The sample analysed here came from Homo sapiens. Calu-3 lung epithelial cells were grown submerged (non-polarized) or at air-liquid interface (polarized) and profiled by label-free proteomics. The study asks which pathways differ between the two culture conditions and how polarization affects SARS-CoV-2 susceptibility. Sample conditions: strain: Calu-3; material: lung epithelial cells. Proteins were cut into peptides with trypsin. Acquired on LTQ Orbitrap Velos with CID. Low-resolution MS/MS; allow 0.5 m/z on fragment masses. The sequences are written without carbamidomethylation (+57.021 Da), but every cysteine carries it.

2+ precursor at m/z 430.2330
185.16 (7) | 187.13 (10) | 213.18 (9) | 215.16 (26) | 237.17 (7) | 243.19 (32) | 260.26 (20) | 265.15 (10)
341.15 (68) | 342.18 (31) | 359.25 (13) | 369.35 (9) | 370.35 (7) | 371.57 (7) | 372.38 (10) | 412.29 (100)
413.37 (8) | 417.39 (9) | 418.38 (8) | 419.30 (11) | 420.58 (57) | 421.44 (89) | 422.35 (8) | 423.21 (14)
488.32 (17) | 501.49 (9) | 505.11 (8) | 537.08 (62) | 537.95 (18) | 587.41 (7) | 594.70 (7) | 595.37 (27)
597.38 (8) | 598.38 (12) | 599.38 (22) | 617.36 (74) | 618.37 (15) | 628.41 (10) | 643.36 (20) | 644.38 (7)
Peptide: LEEELAR 80%
Neutral mass: 858.451 Da
Assigned peaks:
185.16 (7) (n/a) | 187.13 (10) (n/a) | 213.18 (9) (n/a) | 215.16 (26) (a2) | 237.17 (7) (n/a) | 243.19 (32) (b2) | 260.26 (20) (n/a) | 265.15 (10) (n/a)
341.15 (68) (n/a) | 342.18 (31) (n/a) | 359.25 (13) (y3) | 369.35 (9) (n/a) | 370.35 (7) (n/a) | 371.57 (7) (n/a) | 372.38 (10) (n/a) | 412.29 (100) (n/a)
413.37 (8) (n/a) | 417.39 (9) (n/a) | 418.38 (8) (n/a) | 419.30 (11) (n/a) | 420.58 (57) (n/a) | 421.44 (89) (p-18^2) | 422.35 (8) (n/a) | 423.21 (14) (n/a)
488.32 (17) (y4) | 501.49 (9) (n/a) | 505.11 (8) (n/a) | 537.08 (62) (n/a) | 537.95 (18) (n/a) | 587.41 (7) (n/a) | 594.70 (7) (n/a) | 595.37 (27) (n/a)
597.38 (8) (n/a) | 598.38 (12) (n/a) | 599.38 (22) (y5-18) | 617.36 (74) (y5) | 618.37 (15) (y5 isotope) | 628.41 (10) (n/a) | 643.36 (20) (n/a) | 644.38 (7) (n/a)